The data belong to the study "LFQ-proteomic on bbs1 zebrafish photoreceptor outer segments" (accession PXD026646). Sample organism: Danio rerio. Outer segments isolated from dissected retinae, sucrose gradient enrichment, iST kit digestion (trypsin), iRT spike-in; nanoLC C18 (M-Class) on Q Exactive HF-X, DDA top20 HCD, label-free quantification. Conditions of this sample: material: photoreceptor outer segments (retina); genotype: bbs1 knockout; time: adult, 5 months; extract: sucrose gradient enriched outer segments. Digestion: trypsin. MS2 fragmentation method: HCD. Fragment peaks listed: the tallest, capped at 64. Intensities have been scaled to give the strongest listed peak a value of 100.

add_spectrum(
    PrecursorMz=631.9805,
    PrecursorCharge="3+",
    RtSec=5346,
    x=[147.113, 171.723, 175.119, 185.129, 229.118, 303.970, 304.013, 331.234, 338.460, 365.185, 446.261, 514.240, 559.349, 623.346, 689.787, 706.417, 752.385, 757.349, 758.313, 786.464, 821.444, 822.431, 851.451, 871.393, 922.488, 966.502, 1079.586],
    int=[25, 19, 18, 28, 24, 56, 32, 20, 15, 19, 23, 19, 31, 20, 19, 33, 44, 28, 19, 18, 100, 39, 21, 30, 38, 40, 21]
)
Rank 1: LN[Deamidated]EHYVNTTDFLDAIK
Match probability: 95%
PTMs: deamidation on N2; Calculated mass: 1892.9156 Da; Share of listed intensity explained: 50%; Backbone bonds with an ion: 10 of 15; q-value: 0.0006; Taxon: Danio rerio; Residues the ladder does not order: L1-N2, E3-V6, A14-I15
Fragment matches:
ion	m/z
y1	147.113
internal AI	185.129
b2	229.118
y3	331.234
y4	446.261
internal HYVN	514.240
y5	559.349
y6	706.417
b6	757.349
y7	821.444
b7	871.393
y8	922.488